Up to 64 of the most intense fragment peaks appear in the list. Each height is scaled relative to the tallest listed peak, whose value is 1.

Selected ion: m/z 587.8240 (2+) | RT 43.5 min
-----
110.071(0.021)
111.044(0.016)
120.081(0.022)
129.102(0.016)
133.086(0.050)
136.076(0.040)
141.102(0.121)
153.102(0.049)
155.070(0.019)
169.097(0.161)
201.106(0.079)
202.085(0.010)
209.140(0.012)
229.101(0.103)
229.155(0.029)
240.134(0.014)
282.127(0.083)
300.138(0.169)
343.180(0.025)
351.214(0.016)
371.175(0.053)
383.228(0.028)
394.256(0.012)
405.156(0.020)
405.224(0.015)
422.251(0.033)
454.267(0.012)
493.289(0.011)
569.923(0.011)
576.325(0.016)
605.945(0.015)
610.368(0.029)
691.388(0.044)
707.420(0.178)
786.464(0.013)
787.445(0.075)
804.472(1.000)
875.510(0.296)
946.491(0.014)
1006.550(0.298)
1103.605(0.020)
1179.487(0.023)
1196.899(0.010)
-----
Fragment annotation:
229.155 → y2
383.228 → y4
454.267 → y5
610.368 → y6
707.420 → y7
804.472 → y8
875.510 → y9
1006.550 → y10
1103.605 → y11
169.097 → b2
300.138 → b3
371.175 → b4
946.491 → b10
787.445 → y8-17
282.127 → b3-18
141.102 → a2
343.180 → a4
201.106 → int. PM-28
229.101 → int. PM
351.214 → int. PPR
422.251 → int. APPR
576.325 → int. PPRAPG
Top hit: APMAPPRAPGPL, 99%
PTMs: none
Calculated mass: 1173.6328 Da
Matched intensity: 86%
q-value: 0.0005
Taxon: Homo sapiens
Order not fixed by the main ion series: P9-G10, P11-L12

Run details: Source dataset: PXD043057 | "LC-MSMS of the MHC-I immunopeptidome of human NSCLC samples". Species: Homo sapiens. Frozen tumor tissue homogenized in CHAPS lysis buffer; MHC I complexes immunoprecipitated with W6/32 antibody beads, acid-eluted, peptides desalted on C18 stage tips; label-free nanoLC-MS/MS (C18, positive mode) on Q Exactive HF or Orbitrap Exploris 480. Conditions of this sample: material: lung tumor tissue; clinical group: non-small cell lung carcinoma; extract: MHC class I immunoprecipitation (W6/32), eluted peptides. No digest: the peptides were measured without adding a protease.